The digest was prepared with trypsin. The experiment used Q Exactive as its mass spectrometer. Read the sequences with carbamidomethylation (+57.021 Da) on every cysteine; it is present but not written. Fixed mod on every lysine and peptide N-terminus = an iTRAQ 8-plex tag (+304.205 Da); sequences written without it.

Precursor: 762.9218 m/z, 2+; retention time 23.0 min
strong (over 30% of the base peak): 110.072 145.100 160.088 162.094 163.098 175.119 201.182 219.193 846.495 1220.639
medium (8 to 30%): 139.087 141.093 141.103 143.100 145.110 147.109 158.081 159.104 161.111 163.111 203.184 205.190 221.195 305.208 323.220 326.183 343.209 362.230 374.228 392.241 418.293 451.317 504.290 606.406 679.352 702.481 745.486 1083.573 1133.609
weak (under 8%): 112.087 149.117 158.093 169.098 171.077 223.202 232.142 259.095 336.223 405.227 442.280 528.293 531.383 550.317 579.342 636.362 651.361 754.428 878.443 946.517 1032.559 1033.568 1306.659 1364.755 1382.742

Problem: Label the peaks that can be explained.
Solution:
y1 175.119
y8 846.495
imm. H 110.072
y3 343.209
b4 679.352
y3-NH3 326.183
b1 392.241
y11 1133.609
internal PLGHV 504.290
b8 1083.573
a4 651.361
y6 636.362
y10 isotope 1033.568
y4 442.280
b7 946.517
y10 1032.559
internal PLGH 405.227
y1-NH3 158.093
y5 579.342
b3 550.317
imm. R-NH3 112.087

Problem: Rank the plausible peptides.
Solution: STGEPLGHVPAR
How sure: 99%

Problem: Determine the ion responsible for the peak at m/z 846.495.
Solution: At m/z 846.495 the ion is y8, which denotes the last 8 residues (PLGHVPAR), charge 1+.